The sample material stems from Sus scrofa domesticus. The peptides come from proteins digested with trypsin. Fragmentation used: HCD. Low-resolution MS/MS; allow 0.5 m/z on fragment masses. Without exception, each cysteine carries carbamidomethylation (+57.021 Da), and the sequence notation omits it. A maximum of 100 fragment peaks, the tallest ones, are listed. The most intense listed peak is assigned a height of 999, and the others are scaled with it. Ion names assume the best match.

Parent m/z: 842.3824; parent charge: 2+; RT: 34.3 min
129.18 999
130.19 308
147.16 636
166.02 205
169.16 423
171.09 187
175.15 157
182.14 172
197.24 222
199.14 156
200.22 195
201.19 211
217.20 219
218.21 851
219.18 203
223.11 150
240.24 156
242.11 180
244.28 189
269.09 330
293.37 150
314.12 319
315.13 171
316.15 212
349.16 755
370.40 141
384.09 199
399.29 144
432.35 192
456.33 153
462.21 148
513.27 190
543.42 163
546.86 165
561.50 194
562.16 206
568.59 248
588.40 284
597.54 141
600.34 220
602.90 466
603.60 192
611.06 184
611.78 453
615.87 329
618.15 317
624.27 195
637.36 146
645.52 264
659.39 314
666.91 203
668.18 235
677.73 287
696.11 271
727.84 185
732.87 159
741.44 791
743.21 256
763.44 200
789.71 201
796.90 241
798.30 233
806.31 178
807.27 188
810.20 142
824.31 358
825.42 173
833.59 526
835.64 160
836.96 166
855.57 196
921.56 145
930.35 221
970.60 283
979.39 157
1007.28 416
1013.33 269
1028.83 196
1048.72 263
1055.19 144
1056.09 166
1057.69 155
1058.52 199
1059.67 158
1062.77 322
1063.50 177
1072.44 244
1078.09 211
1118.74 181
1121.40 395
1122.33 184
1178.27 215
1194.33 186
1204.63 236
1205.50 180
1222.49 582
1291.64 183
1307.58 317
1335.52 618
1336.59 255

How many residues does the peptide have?
A total of 14 residues.

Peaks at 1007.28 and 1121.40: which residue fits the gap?
Taking the difference yields 114.12, in agreement with asparagine (N), residue mass 114.04.

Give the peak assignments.
y1-H2O = 129.18 | y1 = 147.16 | a2 = 175.15 | y2 = 218.21 | b3 = 316.15 | y3 = 349.16 | y4 = 462.21 | b5 = 562.16 | b10^2+ = 611.78 | y6-H2O or b11-H2O^2+ = 659.39 | y12^2+ = 741.44 | parent-H2O^2+ = 833.59 | a8 = 979.39 | b8 = 1007.28 | b9 = 1121.40 | b9 iso1 = 1122.33 | b10 = 1222.49 | b11 = 1335.52 | b11 iso1 = 1336.59

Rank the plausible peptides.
{"SDLMDRECNTLMAK": "99%"}